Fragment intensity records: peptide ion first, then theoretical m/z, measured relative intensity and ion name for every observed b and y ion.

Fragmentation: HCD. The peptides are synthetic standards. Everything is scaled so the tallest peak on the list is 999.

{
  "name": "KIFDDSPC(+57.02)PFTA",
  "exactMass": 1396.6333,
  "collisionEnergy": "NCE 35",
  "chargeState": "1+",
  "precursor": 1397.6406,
  "mzs": [191.103, 242.186, 338.171, 389.255, 435.224, 504.282, 595.254, 619.309, 692.307, 706.341, 779.339, 803.393, 963.424, 1060.477, 1156.462, 1207.545, 1308.593],
  "intensities": [60, 50, 40, 70, 999, 240, 200, 200, 559, 340, 160, 80, 380, 30, 30, 100, 60],
  "ion": ["y2", "b2", "y3", "b3", "y4", "b4", "y5", "b5", "y6", "b6", "y7", "b7", "b8", "b9", "y10", "b10", "b11"]
}

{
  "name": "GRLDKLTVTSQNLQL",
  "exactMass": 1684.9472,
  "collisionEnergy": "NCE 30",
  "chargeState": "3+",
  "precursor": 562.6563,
  "mzs": [132.102, 214.130, 260.160, 342.214, 392.737, 442.241, 492.795, 536.311, 570.336, 600.341, 657.362, 683.420, 713.904, 777.934, 784.468, 883.536, 984.584],
  "intensities": [410, 20, 170, 20, 20, 50, 70, 140, 60, 340, 999, 50, 280, 90, 70, 100, 20],
  "ion": ["y1", "b2", "y2", "b6^2+", "b7^2+", "b4", "b9^2+", "b10^2+", "b5", "b11^2+", "b12^2+", "b6", "b13^2+", "b14^2+", "b7", "b8", "b9"]
}

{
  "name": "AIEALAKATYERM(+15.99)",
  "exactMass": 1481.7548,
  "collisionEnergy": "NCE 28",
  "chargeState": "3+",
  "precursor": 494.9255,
  "mzs": [166.053, 185.128, 314.171, 322.154, 385.208, 451.197, 457.724, 493.242, 549.784, 585.303, 614.260, 649.824, 706.366, 715.308, 786.345, 914.440, 985.477],
  "intensities": [290, 240, 100, 20, 50, 20, 70, 120, 110, 280, 50, 999, 40, 60, 150, 60, 30],
  "ion": ["y1", "b2", "b3", "y2", "b4", "y3", "y7^2+", "y8^2+", "y9^2+", "y10^2+", "y4", "y11^2+", "y12^2+", "y5", "y6", "y7", "y8"]
}

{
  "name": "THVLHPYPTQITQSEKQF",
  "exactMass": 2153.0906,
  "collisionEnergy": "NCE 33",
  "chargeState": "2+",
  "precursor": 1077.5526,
  "mzs": [166.086, 239.114, 294.145, 338.182, 422.240, 451.266, 551.282, 587.804, 588.325, 638.314, 644.346, 694.870, 766.373, 848.441, 866.936, 867.421, 930.984, 995.013, 1046.542, 1174.600, 1287.684, 1306.664, 1388.732, 1469.727, 1516.791, 1566.780, 1603.823, 1703.839, 1732.865],
  "intensities": [30, 739, 90, 999, 240, 549, 40, 150, 549, 100, 80, 80, 40, 240, 70, 140, 50, 160, 40, 130, 160, 190, 60, 50, 80, 230, 40, 40, 50],
  "ion": ["y1", "b2", "y2", "b3", "y3", "b4", "y4", "b10^2+", "b5", "y5", "b11^2+", "b12^2+", "y6", "b7", "b15^2+", "y7", "b16^2+", "b17^2+", "b9", "b10", "b11", "y11", "b12", "y12", "b13", "y13", "b14", "y14", "b15"]
}

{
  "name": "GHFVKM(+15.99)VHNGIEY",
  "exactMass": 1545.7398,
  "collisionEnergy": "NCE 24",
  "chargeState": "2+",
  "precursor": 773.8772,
  "mzs": [195.088, 311.124, 342.156, 424.208, 441.224, 533.766, 553.769, 562.277, 569.319, 595.272, 618.819, 676.837, 683.340, 716.355, 732.331, 745.366, 815.423, 831.400, 952.482, 978.435, 1066.525, 1106.530, 1205.598, 1236.631, 1352.667],
  "intensities": [519, 40, 440, 20, 230, 140, 30, 220, 50, 70, 679, 160, 999, 40, 130, 30, 90, 30, 140, 70, 40, 140, 140, 30, 170],
  "ion": ["b2", "y2", "b3", "y3", "b4", "b9^2+", "y9^2+", "b10^2+", "b5", "y5", "b11^2+", "y11^2+", "b12^2+", "b6", "y6", "y12^2+", "b7", "y7", "b8", "y8", "b9", "y9", "y10", "b11", "y11"]
}

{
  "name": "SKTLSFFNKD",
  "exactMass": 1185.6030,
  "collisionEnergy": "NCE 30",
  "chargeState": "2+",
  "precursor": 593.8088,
  "mzs": [134.045, 216.134, 262.140, 317.182, 376.183, 430.266, 523.251, 527.290, 550.293, 670.320, 757.352, 925.478, 971.483],
  "intensities": [328, 884, 311, 246, 573, 213, 229, 115, 131, 246, 426, 246, 999],
  "ion": ["y1", "b2", "y2", "b3", "y3", "b4", "y4", "b9^2+", "y9^2+", "y5", "y6", "b8", "y8"]
}

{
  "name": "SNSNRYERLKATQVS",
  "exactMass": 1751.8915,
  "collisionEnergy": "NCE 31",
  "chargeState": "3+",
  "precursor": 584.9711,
  "mzs": [106.050, 202.082, 205.118, 504.236, 505.262, 560.778, 624.826, 660.344, 710.868, 774.898, 776.416, 824.432, 851.364],
  "intensities": [60, 80, 150, 30, 220, 50, 70, 70, 130, 999, 20, 90, 20],
  "ion": ["y1", "b2", "y2", "b8^2+", "y5", "b9^2+", "b10^2+", "b11^2+", "b12^2+", "b13^2+", "y13^2+", "b14^2+", "b7"]
}

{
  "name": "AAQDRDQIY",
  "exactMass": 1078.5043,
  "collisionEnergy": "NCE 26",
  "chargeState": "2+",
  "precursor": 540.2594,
  "mzs": [136.074, 143.081, 182.081, 271.140, 295.165, 329.151, 386.167, 393.180, 449.723, 469.222, 504.741, 542.268, 657.295, 694.352, 785.354, 809.379, 898.438, 937.437, 1008.474],
  "intensities": [100, 110, 559, 30, 170, 10, 10, 370, 260, 110, 20, 40, 60, 30, 999, 150, 669, 170, 20],
  "ion": ["immonium Y", "b2", "y1", "b3", "y2", "b6^2+", "b4", "b7^2+", "b8^2+", "y7^2+", "y8^2+", "b5", "b6", "y5", "b7", "y6", "b8", "y7", "y8"]
}

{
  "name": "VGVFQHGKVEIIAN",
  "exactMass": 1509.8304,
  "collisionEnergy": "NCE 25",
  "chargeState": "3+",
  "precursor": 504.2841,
  "mzs": [133.061, 157.097, 204.098, 256.166, 317.182, 403.234, 476.772, 490.780, 531.293, 541.293, 554.809, 597.835, 628.343, 654.377, 668.352, 677.878, 689.896, 706.388, 843.493, 853.468, 952.536, 1081.579, 1194.663],
  "intensities": [999, 100, 430, 60, 30, 20, 30, 20, 20, 200, 30, 669, 70, 310, 40, 70, 250, 240, 10, 20, 20, 30, 30],
  "ion": ["y1", "b2", "y2", "b3", "y3", "b4", "b9^2+", "y9^2+", "b5", "b10^2+", "y10^2+", "b11^2+", "y11^2+", "b12^2+", "b6", "y12^2+", "b13^2+", "y13^2+", "y8", "b8", "b9", "b10", "b11"]
}

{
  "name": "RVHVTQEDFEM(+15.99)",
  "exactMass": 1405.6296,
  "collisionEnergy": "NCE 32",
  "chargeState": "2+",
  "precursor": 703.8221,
  "mzs": [166.053, 256.177, 295.096, 361.209, 393.236, 425.730, 442.164, 483.244, 492.304, 556.778, 557.191, 593.352, 621.299, 721.410, 850.453, 965.480, 1112.548, 1241.591],
  "intensities": [699, 80, 220, 60, 200, 90, 90, 749, 380, 100, 20, 150, 90, 170, 190, 999, 250, 210],
  "ion": ["y1", "b2", "y2", "b6^2+", "b3", "b7^2+", "y3", "b8^2+", "b4", "b9^2+", "y4", "b5", "b10^2+", "b6", "b7", "b8", "b9", "b10"]
}

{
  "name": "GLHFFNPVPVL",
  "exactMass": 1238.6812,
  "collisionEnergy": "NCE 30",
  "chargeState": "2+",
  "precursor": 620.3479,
  "mzs": [132.102, 231.170, 308.172, 328.223, 358.679, 407.206, 455.240, 456.740, 505.266, 602.309, 716.352, 813.404, 912.473, 1108.594],
  "intensities": [40, 90, 120, 999, 20, 410, 130, 50, 30, 110, 430, 100, 430, 10],
  "ion": ["y1", "y2", "b3", "y3", "b6^2+", "b7^2+", "b4", "b8^2+", "b9^2+", "b5", "b6", "b7", "b8", "b10"]
}